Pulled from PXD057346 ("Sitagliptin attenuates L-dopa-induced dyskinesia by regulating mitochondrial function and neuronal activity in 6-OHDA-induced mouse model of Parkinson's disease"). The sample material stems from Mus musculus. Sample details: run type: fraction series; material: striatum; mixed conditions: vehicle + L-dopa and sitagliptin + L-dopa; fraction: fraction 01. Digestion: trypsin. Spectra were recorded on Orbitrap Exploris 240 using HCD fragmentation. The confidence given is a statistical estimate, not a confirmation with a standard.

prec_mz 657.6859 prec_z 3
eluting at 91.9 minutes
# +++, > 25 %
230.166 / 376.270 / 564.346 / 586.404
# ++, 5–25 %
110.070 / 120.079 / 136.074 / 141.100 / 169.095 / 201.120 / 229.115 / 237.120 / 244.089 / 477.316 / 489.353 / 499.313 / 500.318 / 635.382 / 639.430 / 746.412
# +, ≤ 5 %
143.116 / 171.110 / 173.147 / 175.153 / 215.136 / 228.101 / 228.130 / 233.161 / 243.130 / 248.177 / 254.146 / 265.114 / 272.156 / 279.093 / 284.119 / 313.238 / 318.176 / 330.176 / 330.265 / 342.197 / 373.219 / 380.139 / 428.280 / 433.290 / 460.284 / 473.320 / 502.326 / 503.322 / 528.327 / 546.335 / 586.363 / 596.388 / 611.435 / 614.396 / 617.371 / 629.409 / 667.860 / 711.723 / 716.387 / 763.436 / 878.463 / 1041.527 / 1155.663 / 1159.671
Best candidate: VELFGLGITYDQASTK[+229.1629] (prob. 0.99)
PTMs: a TMT 6/10/11-plex tag on K16; Calculated mass: 1970.0563 Da; Cleavages seen: 10 of 15; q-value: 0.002; Protein: Microtubule-associated protein 2 (Map2, P20357); Location: 989-1004; Neutral mass: 1970.036 Da
Peak assignments: 120.079: imm(F), 136.074: imm(Y), 143.116: GL-CO internal, 171.110: GL internal, 201.120: a2, 215.136: IT internal, 228.130: GLG internal, 229.115: b2, 230.166: intact tag, 237.120: TY-CO internal, 243.130: EL internal, 244.089: DQ internal, 254.146: GIT-H2O internal, 265.114: TY internal, 272.156: GIT internal, 279.093: YD internal, 318.176: LFG internal, 342.197: b3, 373.219: y5-H2O++, 376.270: y1, 380.139: TYD internal, 477.316: y2, 546.335: y3-H2O, 564.346: y3, 617.371: y4-H2O, 635.382: y4, 716.387: b7, 746.412: y5-NH3, 763.436: y5, 878.463: y6, 1041.527: y7